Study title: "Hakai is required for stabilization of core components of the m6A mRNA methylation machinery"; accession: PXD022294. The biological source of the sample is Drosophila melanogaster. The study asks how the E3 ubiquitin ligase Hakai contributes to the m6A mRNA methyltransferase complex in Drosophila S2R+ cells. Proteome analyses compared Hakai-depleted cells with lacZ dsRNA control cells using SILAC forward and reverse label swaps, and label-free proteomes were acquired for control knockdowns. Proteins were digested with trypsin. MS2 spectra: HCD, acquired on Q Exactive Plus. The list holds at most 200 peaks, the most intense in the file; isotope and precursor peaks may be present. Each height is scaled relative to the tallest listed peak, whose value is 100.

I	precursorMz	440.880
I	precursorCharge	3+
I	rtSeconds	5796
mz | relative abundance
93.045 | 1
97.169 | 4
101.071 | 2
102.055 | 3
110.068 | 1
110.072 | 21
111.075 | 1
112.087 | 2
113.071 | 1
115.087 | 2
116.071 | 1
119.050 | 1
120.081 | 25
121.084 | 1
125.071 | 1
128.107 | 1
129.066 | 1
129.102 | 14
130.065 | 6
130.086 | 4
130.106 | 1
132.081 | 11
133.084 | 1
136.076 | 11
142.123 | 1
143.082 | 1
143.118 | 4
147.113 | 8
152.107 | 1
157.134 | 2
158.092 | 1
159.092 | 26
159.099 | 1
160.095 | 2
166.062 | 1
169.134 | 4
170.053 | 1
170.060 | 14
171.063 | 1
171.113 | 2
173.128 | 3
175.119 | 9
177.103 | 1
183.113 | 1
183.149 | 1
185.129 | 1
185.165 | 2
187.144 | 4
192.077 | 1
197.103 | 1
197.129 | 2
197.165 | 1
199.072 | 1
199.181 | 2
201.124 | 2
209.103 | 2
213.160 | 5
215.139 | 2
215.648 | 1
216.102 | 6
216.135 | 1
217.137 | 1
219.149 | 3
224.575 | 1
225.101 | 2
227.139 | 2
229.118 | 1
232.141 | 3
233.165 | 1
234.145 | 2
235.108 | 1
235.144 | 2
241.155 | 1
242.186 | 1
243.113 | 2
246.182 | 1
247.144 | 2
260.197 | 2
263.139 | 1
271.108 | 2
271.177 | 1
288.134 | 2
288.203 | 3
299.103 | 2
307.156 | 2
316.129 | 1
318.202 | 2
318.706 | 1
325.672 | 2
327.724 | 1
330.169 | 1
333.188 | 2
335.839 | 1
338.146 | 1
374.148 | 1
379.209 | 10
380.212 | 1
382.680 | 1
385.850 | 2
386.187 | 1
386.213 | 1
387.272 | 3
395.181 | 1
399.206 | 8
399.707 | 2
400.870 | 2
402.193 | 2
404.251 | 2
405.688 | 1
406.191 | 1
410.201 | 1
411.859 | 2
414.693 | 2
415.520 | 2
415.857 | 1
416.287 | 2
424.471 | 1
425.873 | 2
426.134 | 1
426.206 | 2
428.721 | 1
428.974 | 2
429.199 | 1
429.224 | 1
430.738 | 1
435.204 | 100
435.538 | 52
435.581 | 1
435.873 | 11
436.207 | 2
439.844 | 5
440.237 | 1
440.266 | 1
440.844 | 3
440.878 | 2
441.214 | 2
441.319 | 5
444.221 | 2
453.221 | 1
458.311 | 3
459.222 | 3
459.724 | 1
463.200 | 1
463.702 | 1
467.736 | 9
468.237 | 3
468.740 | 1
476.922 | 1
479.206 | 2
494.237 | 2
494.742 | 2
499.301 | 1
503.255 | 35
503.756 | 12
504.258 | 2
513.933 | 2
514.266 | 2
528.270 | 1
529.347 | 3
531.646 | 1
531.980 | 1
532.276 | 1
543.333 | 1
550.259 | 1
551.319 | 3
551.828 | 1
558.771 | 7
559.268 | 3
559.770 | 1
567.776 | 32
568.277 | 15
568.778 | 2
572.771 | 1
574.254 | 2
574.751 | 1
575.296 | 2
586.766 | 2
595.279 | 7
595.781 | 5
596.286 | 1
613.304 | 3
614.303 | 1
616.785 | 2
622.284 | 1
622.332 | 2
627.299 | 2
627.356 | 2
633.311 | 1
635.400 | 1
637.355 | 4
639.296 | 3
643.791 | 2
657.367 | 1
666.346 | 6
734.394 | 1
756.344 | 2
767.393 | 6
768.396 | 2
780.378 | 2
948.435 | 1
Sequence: WEAHFRDFGR
Estimated probability: 99%
Elemental formula: C61H81N19O15
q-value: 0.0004
Species: Drosophila melanogaster
Observed mass: 1319.618 Da
Explained peaks:
175.119,y(1)
232.141,y(2)
379.209,y(3)
494.237,y(4)
325.672,y(5)++
399.206,y(6)++
467.736,y(7)++
503.255,y(8)++
335.839,y(8)+++
567.776,y(9)++
316.129,b(2)
158.092,y(1)-NH3
633.311,y(5)-NH3
780.378,y(6)-NH3
459.222,y(7)-NH3++
558.771,y(9)-H2O++
405.688,b(6)-NH3++
463.200,b(7)-NH3++
288.134,a(2)
435.204,p-NH3+++
440.878,p+++
209.103,AH internal
338.146,EAH internal
102.055,imm(E)
110.072,imm(H)
112.087,imm(R-NH3)
120.081,imm(F)
159.092,imm(W)
111.075,imm(H) 13C
121.084,imm(F) 13C
160.095,imm(W) 13C
380.212,y(3) 13C
399.707,y(6)++ 13C
435.538,p-NH3+++ 13C
435.873,p-NH3+++ 13C2
436.207,p-NH3+++ 13C3
441.214,p+++ 13C
459.724,y(7)-NH3++ 13C
463.702,b(7)-NH3++ 13C
468.237,y(7)++ 13C
468.740,y(7)++ 13C2
503.756,y(8)++ 13C
504.258,y(8)++ 13C2
559.268,y(9)-H2O++ 13C
559.770,y(9)-H2O++ 13C2
568.277,y(9)++ 13C
568.778,y(9)++ 13C2